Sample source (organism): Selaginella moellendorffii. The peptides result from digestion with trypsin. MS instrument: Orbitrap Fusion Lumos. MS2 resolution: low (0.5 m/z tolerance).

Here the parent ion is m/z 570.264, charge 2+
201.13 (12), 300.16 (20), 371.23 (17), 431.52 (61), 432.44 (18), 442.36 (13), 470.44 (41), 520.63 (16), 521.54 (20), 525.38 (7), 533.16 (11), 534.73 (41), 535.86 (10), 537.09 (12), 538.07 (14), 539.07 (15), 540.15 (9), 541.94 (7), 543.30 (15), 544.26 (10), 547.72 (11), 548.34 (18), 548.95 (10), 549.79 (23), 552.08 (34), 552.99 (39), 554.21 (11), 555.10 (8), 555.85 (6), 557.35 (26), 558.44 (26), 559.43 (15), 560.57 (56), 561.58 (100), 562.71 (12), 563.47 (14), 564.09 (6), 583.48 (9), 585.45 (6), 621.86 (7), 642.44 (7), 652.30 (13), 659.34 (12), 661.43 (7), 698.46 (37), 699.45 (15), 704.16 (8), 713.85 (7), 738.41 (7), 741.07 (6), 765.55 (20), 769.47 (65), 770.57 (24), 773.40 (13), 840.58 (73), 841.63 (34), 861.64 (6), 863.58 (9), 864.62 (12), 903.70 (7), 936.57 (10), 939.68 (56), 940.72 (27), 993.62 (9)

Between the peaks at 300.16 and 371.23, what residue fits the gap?
The match is alanine (A): gap 71.07, residue mass 71.04.

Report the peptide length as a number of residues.
Number of residues: 11.

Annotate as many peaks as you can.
{"583.48": "y5", "698.46": "y6", "769.47": "y7", "840.58": "y8", "939.68": "y9", "470.44": "y9^2", "534.73": "y10^2", "201.13": "b2", "300.16": "b3", "371.23": "b4", "442.36": "b5", "557.35": "b6", "773.40": "b8", "936.57": "b9", "993.62": "b10", "561.58": "precursor-18^2", "699.45": "y6 isotope", "770.57": "y7 isotope", "841.63": "y8 isotope", "940.72": "y9 isotope"}

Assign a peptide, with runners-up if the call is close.
AEVAADTDYGK, high

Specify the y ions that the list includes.
y5, y6, y7, y8, y9 and y10.

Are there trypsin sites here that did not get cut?
None present.